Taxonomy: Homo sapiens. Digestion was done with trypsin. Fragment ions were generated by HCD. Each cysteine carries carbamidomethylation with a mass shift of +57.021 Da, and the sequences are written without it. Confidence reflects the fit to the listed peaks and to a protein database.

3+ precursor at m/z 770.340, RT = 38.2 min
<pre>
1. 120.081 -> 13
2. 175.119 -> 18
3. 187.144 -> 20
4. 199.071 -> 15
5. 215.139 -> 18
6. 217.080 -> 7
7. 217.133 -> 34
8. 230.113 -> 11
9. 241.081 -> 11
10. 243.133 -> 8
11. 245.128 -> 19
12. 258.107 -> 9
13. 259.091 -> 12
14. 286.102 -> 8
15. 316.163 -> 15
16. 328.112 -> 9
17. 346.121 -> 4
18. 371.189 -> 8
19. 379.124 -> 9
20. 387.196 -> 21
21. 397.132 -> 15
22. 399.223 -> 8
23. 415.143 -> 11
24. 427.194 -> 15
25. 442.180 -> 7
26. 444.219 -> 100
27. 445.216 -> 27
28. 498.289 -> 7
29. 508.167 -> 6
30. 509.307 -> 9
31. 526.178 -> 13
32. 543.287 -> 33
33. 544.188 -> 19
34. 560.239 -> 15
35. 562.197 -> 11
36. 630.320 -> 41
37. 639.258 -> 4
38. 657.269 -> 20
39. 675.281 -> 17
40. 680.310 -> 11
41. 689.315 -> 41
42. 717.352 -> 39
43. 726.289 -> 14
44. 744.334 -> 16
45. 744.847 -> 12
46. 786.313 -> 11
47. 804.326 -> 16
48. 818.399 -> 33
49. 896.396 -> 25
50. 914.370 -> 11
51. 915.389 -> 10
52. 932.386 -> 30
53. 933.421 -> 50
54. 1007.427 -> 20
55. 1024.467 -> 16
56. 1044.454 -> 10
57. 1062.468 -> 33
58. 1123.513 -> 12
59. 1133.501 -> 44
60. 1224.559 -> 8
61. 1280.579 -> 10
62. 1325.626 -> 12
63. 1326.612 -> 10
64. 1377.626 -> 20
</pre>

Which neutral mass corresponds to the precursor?
Neutral mass = 3 × (m/z − 1.00728) = 2307.998 Da.

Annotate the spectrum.
  120.08 imm. F
  175.12 y1
  199.07 int ES-H2O
  215.14 int EL-CO
  217.08 int ES
  217.13 int PF-CO
  230.11 int EQ-CO
  241.08 b2-H2O
  243.13 int EL
  245.13 int PF
  258.11 int EQ
  259.09 b2
  316.16 int PFA
  328.11 b3-H2O
  346.12 b3
  371.19 int LEQ
  387.20 y3
  415.14 b4-H2O
  427.19 y4-NH3
  444.22 y4
  543.29 y5
  544.19 b5-H2O
  562.20 b5
  630.32 y6
  657.27 b6-H2O
  675.28 b6
  680.31 y13-H2O^2+
  689.32 y13^2+
  717.35 y7
  744.33 y14-H2O^2+
  786.31 b7-H2O
  804.33 b7
  818.40 y8
  914.37 b8-H2O
  932.39 b8
  933.42 y9
  1044.45 y10-H2O
  1062.47 y10
  1133.50 y11
  1280.58 y12
  1377.63 y13

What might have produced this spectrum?
EESSELEQPFAQ[Deamidated]DTSSVGPDR, 99%